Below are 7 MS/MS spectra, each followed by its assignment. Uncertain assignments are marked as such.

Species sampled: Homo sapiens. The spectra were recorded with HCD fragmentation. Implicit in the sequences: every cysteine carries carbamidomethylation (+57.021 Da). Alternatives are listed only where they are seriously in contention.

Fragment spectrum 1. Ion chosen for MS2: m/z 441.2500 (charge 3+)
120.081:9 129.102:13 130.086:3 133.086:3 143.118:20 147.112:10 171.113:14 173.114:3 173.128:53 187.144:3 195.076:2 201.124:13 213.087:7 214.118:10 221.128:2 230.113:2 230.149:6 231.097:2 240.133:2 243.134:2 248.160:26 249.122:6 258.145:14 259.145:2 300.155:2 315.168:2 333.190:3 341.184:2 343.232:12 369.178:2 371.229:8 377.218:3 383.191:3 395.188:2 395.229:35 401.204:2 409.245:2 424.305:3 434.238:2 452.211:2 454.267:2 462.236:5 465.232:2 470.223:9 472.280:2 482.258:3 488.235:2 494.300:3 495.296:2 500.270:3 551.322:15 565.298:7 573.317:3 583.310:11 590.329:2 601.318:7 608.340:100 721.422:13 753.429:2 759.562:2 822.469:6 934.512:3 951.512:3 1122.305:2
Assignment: SLGIETLGGVFTK
Conf.: near certain
Precursor error: -0.6 ppm; Order not fixed by the main ion series: S1-L2
Explained peaks:
120.081	imm(F)
129.102	y1-H2O
130.086	y1-NH3
143.118	internal-LG-CO
147.112	y1
171.113	internal-LG
173.128	a2
201.124	b2
213.087	internal-ET-H2O
214.118	internal-GGV
221.128	internal-FT-CO
230.149	a3
231.097	internal-ET
240.133	b3-H2O
243.134	internal-IE
248.160	y2
249.122	internal-FT
258.145	b3
300.155	internal-GIE
343.232	a4
371.229	b4
377.218	y3-H2O
395.229	y3
401.204	internal-GIET
472.280	a5
482.258	b5-H2O
494.300	y4
500.270	b5
551.322	y5
583.310	b6-H2O
590.329	y6-H2O
601.318	b6
608.340	y6
721.422	y7
822.469	y8
951.512	y9

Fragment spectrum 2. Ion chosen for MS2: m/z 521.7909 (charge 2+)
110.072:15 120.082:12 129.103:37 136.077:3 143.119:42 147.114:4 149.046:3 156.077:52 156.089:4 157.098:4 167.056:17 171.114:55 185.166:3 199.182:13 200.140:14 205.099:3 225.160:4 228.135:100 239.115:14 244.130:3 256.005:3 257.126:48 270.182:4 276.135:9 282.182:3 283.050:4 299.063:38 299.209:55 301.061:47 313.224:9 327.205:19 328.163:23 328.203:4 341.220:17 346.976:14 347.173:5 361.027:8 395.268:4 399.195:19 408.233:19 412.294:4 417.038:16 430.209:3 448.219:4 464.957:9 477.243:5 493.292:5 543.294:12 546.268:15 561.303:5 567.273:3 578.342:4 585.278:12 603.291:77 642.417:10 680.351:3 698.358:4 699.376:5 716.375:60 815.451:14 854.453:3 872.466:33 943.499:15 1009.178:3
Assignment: VAGVLGFAATH
Conf.: near certain
Precursor error: +6.2 ppm; Order not fixed by the main ion series: F7-A8
Explained peaks:
110.072	imm(H)
120.082	imm(F)
129.103	internal-GV-CO
143.119	a2
156.077	y1
157.098	internal-GV
171.114	b2
200.140	a3
205.099	internal-GF
228.135	b3
239.115	y2-H2O
244.130	internal-AAT
257.126	y2
270.182	internal-GVL
276.135	internal-GFA
299.209	a4
327.205	b4
328.163	y3
341.220	internal-AGVL
347.173	internal-GFAA
546.268	y5
585.278	y6-H2O
603.291	y6
698.358	y7-H2O
716.375	y7
815.451	y8
854.453	y9-H2O
872.466	y9
943.499	y10

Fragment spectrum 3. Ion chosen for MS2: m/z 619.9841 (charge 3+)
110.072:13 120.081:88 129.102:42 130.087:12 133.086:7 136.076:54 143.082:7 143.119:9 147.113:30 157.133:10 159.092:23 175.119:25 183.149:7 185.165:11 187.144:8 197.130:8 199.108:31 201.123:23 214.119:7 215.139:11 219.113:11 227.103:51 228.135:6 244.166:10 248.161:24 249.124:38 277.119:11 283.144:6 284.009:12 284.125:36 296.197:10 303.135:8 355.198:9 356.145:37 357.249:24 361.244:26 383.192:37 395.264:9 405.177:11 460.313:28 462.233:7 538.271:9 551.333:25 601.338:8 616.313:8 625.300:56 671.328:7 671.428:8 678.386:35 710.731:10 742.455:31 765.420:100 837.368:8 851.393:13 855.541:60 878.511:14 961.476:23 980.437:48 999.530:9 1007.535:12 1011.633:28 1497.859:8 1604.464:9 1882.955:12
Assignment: N(+0.98)KAFYPEEISSMVLTK
Conf.: near certain
Precursor error: +4.0 ppm; Order not fixed by the main ion series: N1-F4, P6-E7, S11-M12
Explained peaks:
120.081	imm(F)
129.102	y1-H2O
130.087	y1-NH3
136.076	imm(Y)
147.113	y1
187.144	internal-LT-CO
197.130	internal-LT-H2O
201.123	internal-IS
215.139	internal-LT
219.113	internal-AF
227.103	b2-NH3
248.161	y2
356.145	internal-PEE
361.244	y3
460.313	y4
462.233	b4
625.300	b5
678.386	y6
765.420	y7
851.393	b7
878.511	y8
980.437	b8
1007.535	y9

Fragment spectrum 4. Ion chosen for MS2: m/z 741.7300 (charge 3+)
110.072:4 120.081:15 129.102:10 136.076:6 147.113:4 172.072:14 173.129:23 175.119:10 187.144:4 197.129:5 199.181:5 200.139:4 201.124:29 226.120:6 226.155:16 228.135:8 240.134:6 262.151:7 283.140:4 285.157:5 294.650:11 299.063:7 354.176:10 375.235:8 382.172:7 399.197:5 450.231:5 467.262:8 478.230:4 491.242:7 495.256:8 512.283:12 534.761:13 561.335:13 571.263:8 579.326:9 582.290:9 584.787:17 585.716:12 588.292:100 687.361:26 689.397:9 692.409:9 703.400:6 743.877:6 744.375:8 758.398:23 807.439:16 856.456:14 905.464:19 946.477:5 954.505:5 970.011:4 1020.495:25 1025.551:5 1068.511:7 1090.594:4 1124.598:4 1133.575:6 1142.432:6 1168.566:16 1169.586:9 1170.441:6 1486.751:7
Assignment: GNLNLPKPQQIDFAVPANMR
Conf.: near certain
Precursor error: +2.3 ppm; Order not fixed by the main ion series: G1-N2, P6-K7, P8-Q10, A17-M19
Explained peaks:
120.081	imm(F)
172.072	b2
175.119	y1
197.129	internal-VP
200.139	internal-NL-CO
226.120	internal-PQ
226.155	internal-PK
228.135	internal-NL
283.140	internal-PAN
285.157	b3
294.650	y5++
354.176	internal-PQQ
382.172	b4-NH3
399.197	b4
467.262	internal-PQQI
491.242	y4
495.256	b5-NH3
512.283	b5
571.263	y5-NH3
579.326	internal-PKPQQ
582.290	internal-PQQID
588.292	y5
687.361	y6
692.409	internal-PKPQQI
743.877	y13++
744.375	y13++ isotope
758.398	y7
856.456	y15++
905.464	y8
970.011	y17++
1020.495	y9
1090.594	b10
1133.575	y10
1486.751	y13

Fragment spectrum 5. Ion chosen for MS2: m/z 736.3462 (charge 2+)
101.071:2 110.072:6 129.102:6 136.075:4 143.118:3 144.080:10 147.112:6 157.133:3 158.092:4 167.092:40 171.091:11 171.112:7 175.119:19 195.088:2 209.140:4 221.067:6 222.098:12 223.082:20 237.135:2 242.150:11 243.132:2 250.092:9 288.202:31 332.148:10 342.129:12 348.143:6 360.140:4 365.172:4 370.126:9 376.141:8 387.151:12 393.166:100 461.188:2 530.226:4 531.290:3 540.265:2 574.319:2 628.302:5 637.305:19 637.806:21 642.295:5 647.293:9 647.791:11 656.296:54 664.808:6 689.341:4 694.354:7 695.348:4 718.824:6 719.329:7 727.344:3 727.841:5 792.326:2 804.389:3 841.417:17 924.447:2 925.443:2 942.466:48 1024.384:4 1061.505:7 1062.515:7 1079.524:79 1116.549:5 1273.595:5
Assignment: (+43.01)-WYHTFYNELR
Conf.: very likely
Precursor error: +6.7 ppm; Order not fixed by the main ion series: W1-Y2, N7-E8
Explained peaks:
110.072	imm(H)
136.075	imm(Y)
158.092	y1-NH3
175.119	y1
288.202	y2
531.290	y4
540.265	y8++
694.354	y5
841.417	y6
924.447	y7-H2O
925.443	y7-NH3
942.466	y7
1061.505	y8-H2O
1062.515	y8-H2O isotope
1079.524	y8

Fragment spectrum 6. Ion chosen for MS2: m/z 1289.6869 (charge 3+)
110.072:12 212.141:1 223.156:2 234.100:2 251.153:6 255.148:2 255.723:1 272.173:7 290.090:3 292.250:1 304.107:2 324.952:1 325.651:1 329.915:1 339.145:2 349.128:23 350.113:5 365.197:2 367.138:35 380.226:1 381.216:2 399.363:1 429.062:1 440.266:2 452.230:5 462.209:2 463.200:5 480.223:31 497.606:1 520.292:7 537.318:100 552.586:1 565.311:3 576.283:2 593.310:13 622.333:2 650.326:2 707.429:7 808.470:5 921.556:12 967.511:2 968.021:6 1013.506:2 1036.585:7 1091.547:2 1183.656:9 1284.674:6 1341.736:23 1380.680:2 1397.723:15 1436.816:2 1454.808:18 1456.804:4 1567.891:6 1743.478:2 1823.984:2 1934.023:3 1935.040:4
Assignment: QPGVLIQ(+0.98)VYEGERAMTKDNNLLGRFDLTGIPPAPR
Conf.: long shot
Next best: QPGVLIQVYEGERAMTKDNN(+0.98)LLGRFDLTGIPPAPR (long shot); QPGVLIQVYEGERAMTKDN(+0.98)NLLGRFDLTGIPPAPR (long shot); Q(+0.98)PGVLIQVYEGERAMTKDNNLLGRFDLTGIPPAPR (long shot)
Explained peaks (top candidate):
255.148	a3
272.173	y2
440.266	y4
520.292	y5-NH3
537.318	y5
707.429	y7
808.470	y8
921.556	y9
1036.585	y10
1183.656	y11
1341.736	y24++
1934.023	precursor++

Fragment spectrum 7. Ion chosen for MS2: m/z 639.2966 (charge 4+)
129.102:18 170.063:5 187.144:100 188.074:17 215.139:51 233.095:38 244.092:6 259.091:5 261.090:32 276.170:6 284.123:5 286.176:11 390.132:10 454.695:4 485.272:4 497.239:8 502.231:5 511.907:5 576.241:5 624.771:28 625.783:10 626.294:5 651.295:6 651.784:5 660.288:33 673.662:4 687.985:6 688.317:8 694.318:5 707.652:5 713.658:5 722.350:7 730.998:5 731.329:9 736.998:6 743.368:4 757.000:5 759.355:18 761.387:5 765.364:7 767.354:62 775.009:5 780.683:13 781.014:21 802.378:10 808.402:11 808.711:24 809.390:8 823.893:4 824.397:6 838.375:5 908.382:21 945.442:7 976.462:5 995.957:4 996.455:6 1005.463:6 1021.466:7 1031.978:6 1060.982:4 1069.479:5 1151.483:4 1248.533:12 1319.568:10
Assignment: MEEFKDQLPADECN(+0.98)KLKEEIS
Conf.: very likely
Precursor error: -1.6 ppm; Order not fixed by the main ion series: M1-E2, F4-K5, D6-Q7, P9-S21
Explained peaks:
233.095	a2
261.090	b2
284.123	internal-PAD
390.132	b3
454.695	b7++
485.272	internal-KDQL
502.231	b8-H2O++
511.907	y13+++
722.350	y18+++
765.364	y19+++
767.354	y13++
823.893	y14++
824.397	y14++ isotope
908.382	b7
945.442	y16++
1021.466	b8